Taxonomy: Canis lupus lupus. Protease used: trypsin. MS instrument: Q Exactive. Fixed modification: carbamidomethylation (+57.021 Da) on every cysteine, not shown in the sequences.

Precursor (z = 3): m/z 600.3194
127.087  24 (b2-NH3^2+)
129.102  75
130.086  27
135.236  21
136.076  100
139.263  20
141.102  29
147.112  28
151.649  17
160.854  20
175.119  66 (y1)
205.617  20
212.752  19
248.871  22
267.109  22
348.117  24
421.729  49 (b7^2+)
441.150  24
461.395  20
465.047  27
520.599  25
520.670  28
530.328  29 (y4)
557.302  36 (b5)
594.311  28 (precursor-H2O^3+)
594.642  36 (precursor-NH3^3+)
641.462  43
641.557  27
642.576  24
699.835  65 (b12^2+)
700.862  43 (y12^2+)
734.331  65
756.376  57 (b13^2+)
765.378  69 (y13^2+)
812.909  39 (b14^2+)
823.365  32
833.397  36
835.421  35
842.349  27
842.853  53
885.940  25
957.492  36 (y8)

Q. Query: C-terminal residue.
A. Arginine [R].

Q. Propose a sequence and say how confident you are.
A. IRETGERPSNEEILR [very high, 99%]

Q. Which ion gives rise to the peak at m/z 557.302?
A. m/z 557.302, ion b5, the first 5 residues (IRETG), charge 1+.

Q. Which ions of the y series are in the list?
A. y1, y4, y8, y12 and y13.

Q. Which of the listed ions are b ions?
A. b5, b7, b12, b13 and b14.

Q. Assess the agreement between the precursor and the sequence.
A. Since the calculated m/z is 600.3184, the error works out to +1.7 ppm.